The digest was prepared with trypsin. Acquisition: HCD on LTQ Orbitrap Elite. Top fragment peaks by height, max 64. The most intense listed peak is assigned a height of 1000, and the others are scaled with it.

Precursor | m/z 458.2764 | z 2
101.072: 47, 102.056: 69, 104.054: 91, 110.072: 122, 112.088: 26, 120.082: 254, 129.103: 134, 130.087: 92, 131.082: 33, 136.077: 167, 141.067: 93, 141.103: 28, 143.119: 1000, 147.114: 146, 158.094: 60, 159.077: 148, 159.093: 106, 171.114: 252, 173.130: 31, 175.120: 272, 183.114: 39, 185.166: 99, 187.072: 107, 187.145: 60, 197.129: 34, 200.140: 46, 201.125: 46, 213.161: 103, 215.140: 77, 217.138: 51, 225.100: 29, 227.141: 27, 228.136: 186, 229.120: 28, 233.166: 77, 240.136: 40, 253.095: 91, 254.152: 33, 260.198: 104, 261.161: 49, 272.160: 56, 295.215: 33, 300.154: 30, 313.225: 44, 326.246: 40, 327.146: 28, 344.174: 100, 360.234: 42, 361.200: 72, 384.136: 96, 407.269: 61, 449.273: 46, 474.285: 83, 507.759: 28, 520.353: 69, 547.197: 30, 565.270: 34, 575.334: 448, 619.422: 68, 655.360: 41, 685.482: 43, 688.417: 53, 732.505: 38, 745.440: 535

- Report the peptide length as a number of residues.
  Peptide length = 8 residues.

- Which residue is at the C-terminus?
  Arginine (R)

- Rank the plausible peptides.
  {"GLGITLWR": "99%"}

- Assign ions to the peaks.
  a2 at 143.12, y6 at 745.44, y4 at 575.33, y1 at 175.12, b2 at 171.11, b3 at 228.14, imm(W) at 159.09, y2-NH3 at 344.17, y3 at 474.29, internal IT at 215.14, y2 at 361.20, internal IT-CO at 187.15, y1-NH3 at 158.09, internal GIT at 272.16, y5 at 688.42, p-H2O++ at 449.27, a3 at 200.14, internal IT-H2O at 197.13, internal GIT-H2O at 254.15, imm(R-NH3) at 112.09

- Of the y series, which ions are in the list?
  y1, y2, y3, y4, y5 and y6.

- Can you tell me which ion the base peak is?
  What appears at m/z 143.119 is a2, namely the first 2 residues (GL), charge 1+, minus CO.